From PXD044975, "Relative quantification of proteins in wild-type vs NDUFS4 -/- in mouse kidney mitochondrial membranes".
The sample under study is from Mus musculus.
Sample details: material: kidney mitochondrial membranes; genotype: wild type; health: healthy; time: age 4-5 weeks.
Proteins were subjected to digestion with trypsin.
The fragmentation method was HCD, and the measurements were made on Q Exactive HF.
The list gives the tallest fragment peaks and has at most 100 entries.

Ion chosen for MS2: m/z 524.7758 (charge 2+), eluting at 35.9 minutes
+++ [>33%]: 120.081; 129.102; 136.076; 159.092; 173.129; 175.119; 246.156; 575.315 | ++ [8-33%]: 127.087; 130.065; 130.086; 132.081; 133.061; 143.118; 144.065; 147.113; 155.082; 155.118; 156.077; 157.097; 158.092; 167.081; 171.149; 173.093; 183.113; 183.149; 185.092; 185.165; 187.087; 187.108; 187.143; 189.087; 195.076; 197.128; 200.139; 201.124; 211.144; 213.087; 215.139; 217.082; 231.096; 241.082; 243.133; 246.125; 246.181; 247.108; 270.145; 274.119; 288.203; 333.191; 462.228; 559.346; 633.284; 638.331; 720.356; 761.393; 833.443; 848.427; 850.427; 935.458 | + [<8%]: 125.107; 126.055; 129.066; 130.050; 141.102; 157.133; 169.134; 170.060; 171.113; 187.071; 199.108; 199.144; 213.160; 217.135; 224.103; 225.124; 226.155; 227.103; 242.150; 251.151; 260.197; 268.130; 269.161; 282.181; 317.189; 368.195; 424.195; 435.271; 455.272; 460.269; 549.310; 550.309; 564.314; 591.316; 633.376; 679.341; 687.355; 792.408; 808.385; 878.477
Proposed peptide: LSSWLTDAR (firm, 99%)
Calculated mass: 1047.5349 Da
Matched intensity: 32%
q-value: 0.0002
Protein match: Ras-related protein Rab-14 (Rab14, Q91V41)
Location: 102-110
Species: Mus musculus
Termini: one end was not made by the enzyme
Ion assignments:
m/z 158.092: y1-NH3
m/z 159.092: imm(W)
m/z 173.129: a2
m/z 175.119: y1
m/z 183.113: b2-H2O
m/z 201.124: b2
m/z 246.156: y2
m/z 270.145: b3-H2O
m/z 462.228: y4
m/z 575.315: y5
m/z 761.393: y6
m/z 848.427: y7
m/z 935.458: y8